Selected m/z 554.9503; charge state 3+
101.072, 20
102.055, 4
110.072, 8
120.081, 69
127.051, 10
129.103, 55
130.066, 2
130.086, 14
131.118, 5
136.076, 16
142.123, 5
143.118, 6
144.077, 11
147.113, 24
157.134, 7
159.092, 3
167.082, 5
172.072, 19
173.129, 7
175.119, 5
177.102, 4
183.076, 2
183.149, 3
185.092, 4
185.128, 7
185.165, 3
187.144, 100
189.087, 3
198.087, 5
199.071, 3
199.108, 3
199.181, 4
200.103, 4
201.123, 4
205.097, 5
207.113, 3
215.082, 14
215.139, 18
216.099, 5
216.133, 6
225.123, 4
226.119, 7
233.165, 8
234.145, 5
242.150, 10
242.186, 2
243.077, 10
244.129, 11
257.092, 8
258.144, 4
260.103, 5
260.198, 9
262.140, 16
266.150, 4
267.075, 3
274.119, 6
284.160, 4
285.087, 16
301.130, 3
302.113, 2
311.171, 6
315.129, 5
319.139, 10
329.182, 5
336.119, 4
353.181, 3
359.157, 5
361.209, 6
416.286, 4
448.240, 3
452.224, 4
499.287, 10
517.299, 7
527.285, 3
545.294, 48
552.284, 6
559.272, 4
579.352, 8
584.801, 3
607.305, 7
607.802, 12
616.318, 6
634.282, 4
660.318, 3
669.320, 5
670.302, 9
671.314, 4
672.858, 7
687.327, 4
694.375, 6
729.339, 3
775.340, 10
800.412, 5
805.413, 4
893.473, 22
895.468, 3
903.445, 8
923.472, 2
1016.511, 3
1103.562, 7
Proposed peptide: NGFIQSLKDDPSVS[Formyl]K
Certainty: probable, 90%
Alternative assignments: none found
Formula: C72H115N19O26
Bonds covered: 12 of 14
Protein match: Immunoglobulin G-binding protein A (spa, P38507)
Location: 297-311
Stretches of unproven order: N1-G2, S6-L7
What each peak is:
immonium F	120.081
y1-H2O	129.103
y5	545.294
y1	147.113
immonium Q	101.072
b2	172.072
y2	262.140
y1-NH3	130.086
y11-NH3++	607.802
y2-H2O	244.129
a2	144.077
b3	319.139
y7	775.340
y8	903.445
y11-H2O++	607.305
y10	1103.562
y12++	672.858
IQS-H2O internal	311.171
y10++	552.284
y3	361.209
y11++	616.318
IQS internal	329.182
KDD internal	359.157
PSV-H2O internal	266.150
y8++	452.224
PSV internal	284.160
y6	660.318
b3-H2O	301.130
y5-H2O	527.285
y4	448.240
b3-NH3	302.113

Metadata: organism=Homo sapiens. Recorded for this sample: material: cells; health: clear cell renal cell carcinoma; treatment: anti-PAX8 pull-down. Peptides were produced with trypsin as the protease. The fragmentation method was HCD, and the measurements were made on Q Exactive.